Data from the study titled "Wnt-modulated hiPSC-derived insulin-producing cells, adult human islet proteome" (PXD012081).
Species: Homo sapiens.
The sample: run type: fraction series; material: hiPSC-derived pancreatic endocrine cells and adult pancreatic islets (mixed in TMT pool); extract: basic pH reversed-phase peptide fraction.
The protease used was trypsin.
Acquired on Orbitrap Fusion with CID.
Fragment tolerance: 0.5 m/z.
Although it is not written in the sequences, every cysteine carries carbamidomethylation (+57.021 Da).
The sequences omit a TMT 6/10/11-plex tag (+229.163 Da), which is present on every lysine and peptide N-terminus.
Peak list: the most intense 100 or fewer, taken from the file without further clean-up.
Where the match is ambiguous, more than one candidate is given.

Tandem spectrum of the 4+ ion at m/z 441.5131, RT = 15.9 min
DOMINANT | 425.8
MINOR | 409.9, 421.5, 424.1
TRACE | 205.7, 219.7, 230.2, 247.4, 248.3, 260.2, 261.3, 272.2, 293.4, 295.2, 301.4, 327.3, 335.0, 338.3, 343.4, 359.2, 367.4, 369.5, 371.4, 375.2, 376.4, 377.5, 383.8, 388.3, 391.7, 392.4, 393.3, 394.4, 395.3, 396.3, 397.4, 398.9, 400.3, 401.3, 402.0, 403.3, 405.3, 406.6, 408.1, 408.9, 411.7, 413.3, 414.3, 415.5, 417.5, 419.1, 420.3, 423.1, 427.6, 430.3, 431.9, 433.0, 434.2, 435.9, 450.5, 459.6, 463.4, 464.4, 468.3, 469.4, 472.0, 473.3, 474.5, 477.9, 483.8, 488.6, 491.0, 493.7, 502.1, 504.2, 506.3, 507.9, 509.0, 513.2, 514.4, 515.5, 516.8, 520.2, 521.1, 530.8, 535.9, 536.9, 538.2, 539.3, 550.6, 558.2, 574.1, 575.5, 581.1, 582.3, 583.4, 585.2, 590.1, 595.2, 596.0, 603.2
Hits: {"AHM[Oxidation]M[Oxidation]NAIKK": "near certain, 99%"}
Modifications: oxidation on M3 and oxidation on M4
Precursor mass error: +1.7 ppm
Protein match: Probable rRNA-processing protein EBP2 (EBNA1BP2, Q99848)
Position in protein: 193-201
Taxon: Homo sapiens
Assignments:
mz,ion
293.4,b3++
367.4,y2++
376.4,y1
377.5,y1 13C
420.3,b2-H2O
424.1,b5++ or y3++
516.8,y5++
590.1,y6++